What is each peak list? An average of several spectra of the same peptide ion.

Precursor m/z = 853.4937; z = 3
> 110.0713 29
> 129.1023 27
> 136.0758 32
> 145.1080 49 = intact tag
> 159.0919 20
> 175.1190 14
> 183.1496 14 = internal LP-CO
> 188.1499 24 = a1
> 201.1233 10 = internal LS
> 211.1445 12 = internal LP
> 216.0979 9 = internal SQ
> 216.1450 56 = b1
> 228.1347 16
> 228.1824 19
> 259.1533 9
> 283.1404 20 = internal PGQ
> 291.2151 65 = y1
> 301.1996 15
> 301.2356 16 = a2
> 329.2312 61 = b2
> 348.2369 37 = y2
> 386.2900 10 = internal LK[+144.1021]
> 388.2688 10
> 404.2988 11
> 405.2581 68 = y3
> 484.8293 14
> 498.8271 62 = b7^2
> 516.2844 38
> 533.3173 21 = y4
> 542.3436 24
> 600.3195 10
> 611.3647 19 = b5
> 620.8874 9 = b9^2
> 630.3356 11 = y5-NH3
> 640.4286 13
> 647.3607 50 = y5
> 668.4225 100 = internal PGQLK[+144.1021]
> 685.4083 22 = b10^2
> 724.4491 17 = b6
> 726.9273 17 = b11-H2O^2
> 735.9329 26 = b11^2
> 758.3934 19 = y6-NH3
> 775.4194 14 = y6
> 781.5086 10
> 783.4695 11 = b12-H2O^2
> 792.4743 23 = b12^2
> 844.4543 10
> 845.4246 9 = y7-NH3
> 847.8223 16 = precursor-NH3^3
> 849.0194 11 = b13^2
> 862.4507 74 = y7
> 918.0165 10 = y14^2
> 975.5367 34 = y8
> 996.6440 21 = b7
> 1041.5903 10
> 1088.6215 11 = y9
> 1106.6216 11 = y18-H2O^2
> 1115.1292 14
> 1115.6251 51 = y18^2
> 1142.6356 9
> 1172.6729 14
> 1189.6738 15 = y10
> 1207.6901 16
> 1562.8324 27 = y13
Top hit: [+144.1021]-ALPGQLK[+144.1021]PFETLLSQNQGGK[+144.1021]
Reliability: very high
Modifications: an iTRAQ 4-plex tag on the N-terminus, an iTRAQ 4-plex tag on K7 and an iTRAQ 4-plex tag on K20; Monoisotopic mass: 2557.4593 Da

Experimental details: The sample is from Plasmodium falciparum. Fragmentation | HCD.